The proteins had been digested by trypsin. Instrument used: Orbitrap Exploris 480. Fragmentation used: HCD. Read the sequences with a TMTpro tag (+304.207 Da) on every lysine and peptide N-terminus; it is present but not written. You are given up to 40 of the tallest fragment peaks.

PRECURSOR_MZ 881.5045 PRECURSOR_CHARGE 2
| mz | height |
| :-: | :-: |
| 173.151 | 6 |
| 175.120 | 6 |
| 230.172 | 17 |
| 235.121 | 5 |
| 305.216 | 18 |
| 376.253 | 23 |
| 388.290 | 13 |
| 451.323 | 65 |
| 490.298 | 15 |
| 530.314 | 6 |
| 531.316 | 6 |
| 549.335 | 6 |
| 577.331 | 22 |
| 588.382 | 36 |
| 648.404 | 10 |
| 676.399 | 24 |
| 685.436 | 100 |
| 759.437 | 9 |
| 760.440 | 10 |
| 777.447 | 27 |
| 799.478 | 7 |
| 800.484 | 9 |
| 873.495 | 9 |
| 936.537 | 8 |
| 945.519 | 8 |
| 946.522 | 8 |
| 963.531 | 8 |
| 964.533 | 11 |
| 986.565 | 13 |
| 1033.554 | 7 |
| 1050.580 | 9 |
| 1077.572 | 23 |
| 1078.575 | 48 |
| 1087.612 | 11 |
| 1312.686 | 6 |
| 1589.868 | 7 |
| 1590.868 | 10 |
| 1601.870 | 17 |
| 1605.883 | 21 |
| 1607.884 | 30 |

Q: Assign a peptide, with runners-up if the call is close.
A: {"ANSVTWNPHK": "99%"}

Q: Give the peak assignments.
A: int(PH) = 235.121 | tag ion = 305.216 | b1 = 376.253 | y1 = 451.323 | b2 = 490.298 | a3 = 549.335 | b3 = 577.331 | y2 = 588.382 | a4 = 648.404 | b4 = 676.399 | y3 = 685.436 | b5-H2O = 759.437 | b5 = 777.447 | y4 = 799.478 | b6-H2O = 945.519 | b6-H2O iso1 = 946.522 | b6 = 963.531 | b7 = 1077.572

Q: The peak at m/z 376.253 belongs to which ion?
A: m/z 376.253 is identified as b1, representing the first residue (A), charge 1+.

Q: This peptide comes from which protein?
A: Glutamate decarboxylase 1 (Gad1, P48318), residues 395 to 404; it is shared, with other genes numbering 1.

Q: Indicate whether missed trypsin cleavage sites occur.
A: None present.

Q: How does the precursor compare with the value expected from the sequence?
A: The calculated m/z is 881.4982, so the error is +7.1 ppm.